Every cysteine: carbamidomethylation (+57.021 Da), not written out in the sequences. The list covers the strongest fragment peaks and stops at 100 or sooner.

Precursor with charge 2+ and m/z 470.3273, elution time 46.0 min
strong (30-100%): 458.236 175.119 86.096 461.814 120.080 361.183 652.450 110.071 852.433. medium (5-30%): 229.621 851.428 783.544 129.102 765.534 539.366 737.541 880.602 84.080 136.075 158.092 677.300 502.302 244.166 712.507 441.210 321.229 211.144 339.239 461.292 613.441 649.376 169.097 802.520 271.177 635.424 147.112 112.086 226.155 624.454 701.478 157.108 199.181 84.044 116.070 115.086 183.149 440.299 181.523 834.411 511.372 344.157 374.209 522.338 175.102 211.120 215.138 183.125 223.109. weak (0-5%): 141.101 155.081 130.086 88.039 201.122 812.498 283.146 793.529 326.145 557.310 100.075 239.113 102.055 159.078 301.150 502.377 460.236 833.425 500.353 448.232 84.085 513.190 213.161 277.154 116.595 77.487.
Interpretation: RAVLVLLR
Probability: 99%
Elemental formula: C43H82N14O9
Theoretical neutral mass: 938.6389 Da
Precursor mass error: +1.2 ppm
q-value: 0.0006
From protein: Nuclear factor NF7 (TGME49_248810, S8ES02)
Protein positions: 111-118
Species: Toxoplasma gondii
Order not shown by the fragments: none
What each peak is: 86.096 is L/I immonium | 112.086 is R-NH3 immonium | 157.108 is y1-H2O | 158.092 is y1-NH3 | 175.119 is y1 | 211.120 is b2-NH3 | 271.177 is y2-NH3 | 440.299 is b4 | 461.814 is p-NH3++ | 500.353 is y4 | 511.372 is a5 | 522.338 is b5-NH3 | 539.366 is b5 | 613.441 is y5 | 624.454 is a6 | 635.424 is b6-NH3 | 652.450 is b6 | 712.507 is y6 | 737.541 is a7 | 765.534 is b7 | 783.544 is y7
Looks chimeric with: KPIYFSDVPGER, 3+, precursor 469.91. Ions: 226.155 is b2 | 339.239 is b3 | 361.183 is y3 | 458.236 is y4 | 502.302 is b4 | 851.428 is b7

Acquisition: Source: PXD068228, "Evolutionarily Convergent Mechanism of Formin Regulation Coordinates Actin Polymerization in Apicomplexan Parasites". Species sampled: Toxoplasma gondii ME49. Conditions of this sample: strain: ME49; extract: in-gel tryptic digest. Proteolytic enzyme: trypsin. MS/MS acquired on Orbitrap Eclipse.